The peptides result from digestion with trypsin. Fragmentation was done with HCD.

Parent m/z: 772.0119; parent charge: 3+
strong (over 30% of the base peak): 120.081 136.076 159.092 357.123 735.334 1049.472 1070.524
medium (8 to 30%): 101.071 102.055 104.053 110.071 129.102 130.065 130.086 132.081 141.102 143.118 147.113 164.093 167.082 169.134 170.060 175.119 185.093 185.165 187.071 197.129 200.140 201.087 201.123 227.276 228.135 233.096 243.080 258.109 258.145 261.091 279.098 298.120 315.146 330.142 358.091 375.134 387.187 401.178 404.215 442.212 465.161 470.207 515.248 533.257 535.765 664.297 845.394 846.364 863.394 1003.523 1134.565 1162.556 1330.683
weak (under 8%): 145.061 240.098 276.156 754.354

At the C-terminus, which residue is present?
Lysine, K.

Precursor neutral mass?
From (m/z − 1.00728) × 3 we get 2313.014 Da.

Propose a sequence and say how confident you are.
EMNIADYDAELWQAMEQEK
Reliability: very likely
Other candidates: none close

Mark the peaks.
101.071 is immonium Q, 102.055 is a1, 104.053 is immonium M, 129.102 is y1-H2O, 130.086 is y1-NH3, 136.076 is immonium Y, 147.113 is y1, 159.092 is immonium W, 187.071 is int. AD, 200.140 is int. NI-CO, 201.087 is int. AE, 228.135 is int. NI, 233.096 is a2, 240.098 is int. EQ-H2O, 243.080 is b2-H2O, 258.109 is int. EQ, 258.145 is y2-H2O, 261.091 is b2, 276.156 is y2, 279.098 is int. DY, 315.146 is int. WQ, 357.123 is b3-H2O, 375.134 is b3, 387.187 is y3-NH3, 404.215 is y3, 465.161 is int. ADYD, 470.207 is b4-H2O, 515.248 is y4-H2O, 533.257 is y4, 664.297 is y5, 735.334 is y6, 846.364 is y7-NH3, 863.394 is y7, 1049.472 is y8, 1162.556 is y9

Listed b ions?
b2 and b3.

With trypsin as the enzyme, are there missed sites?
No site was missed.